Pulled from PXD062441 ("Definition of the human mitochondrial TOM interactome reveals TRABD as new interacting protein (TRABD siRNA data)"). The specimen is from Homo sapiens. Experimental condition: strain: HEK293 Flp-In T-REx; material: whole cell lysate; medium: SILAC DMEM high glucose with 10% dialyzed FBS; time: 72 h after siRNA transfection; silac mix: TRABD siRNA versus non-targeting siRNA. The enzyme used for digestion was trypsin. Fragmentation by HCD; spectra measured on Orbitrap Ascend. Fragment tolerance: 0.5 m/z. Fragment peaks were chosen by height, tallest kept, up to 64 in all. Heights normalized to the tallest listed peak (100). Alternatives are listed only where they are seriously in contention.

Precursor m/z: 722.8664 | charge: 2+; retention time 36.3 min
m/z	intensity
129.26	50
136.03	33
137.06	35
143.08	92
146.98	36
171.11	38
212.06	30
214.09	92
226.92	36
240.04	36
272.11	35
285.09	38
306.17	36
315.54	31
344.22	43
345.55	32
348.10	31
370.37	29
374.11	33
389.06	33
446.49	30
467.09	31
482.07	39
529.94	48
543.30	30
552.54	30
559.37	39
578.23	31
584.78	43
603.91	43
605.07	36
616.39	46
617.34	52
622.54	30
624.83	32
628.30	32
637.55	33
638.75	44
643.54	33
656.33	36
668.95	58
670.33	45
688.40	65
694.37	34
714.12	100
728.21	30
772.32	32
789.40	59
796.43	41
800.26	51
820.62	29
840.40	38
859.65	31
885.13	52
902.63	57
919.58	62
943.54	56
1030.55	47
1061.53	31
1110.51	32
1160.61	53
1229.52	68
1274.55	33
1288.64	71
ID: [Carbamidomethyl]-VGAEELTADQNLK
Conf.: likely
Peak annotations:
y_1 +K	146.98
y_3 +NL	374.11
y_5 +DQ	617.34
y_6 +A	688.40
y_7 +T	789.40
y_8 +L	902.63
y_10 +EE	1160.61
y_11^2 +A	616.39
y_12 +G	1288.64
b_2 +[Carbamidomethyl]-VG	214.09
b_3 +A	285.09
b_5 +EE	543.30
b_6 +L	656.33
b_9 +TAD	943.54
parent-18^2	714.12